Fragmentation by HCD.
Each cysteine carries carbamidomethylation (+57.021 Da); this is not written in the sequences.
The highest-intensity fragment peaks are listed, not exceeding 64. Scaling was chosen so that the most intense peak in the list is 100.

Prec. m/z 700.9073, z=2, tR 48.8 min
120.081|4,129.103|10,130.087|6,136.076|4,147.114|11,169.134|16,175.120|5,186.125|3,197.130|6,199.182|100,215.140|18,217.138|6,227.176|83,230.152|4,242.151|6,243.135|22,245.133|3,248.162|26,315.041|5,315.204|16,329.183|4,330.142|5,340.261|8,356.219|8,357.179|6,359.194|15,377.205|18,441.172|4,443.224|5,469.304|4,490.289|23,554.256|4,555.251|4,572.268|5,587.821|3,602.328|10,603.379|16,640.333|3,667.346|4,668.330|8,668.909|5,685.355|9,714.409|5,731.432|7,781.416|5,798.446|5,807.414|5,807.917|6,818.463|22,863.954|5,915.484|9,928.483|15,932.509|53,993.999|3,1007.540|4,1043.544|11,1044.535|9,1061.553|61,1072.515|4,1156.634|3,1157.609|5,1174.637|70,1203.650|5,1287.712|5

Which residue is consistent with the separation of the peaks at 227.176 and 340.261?
Measured gap 113.085 versus residue mass 113.084: a match to leucine or isoleucine (L/I).

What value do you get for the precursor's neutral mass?
1399.800 Da, obtained as 2 × (m/z − 1.00728).

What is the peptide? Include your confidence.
{"LLLENSQLLETK": "99%"}

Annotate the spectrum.
y1-H2O (129.103), y1-NH3 (130.087), y1 (147.114), a2 (199.182), int(LE-CO) (215.140), b2 (227.176), y2-H2O (230.152), int(QL) (242.151), int(LE) (243.135), y2 (248.162), int(SQL) (329.183), int(NSQ) (330.142), b3 (340.261), int(LLE) (356.219), int(LEN) (357.179), y3-H2O (359.194), y3 (377.205), int(NSQL) (443.224), b4 (469.304), y4 (490.289), y10^2 (587.821), y5 (603.379), y6-NH3 (714.409), y6 (731.432), b7-NH3 (781.416), b7 (798.446), y7 (818.463), y8-NH3 (915.484), y8 (932.509), y9-H2O (1043.544), y9-NH3 (1044.535), y9 (1061.553), y10-H2O (1156.634), y10-NH3 (1157.609), y10 (1174.637), y11 (1287.712)

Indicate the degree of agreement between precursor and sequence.
We calculate m/z 700.9034, so the error is +5.6 ppm.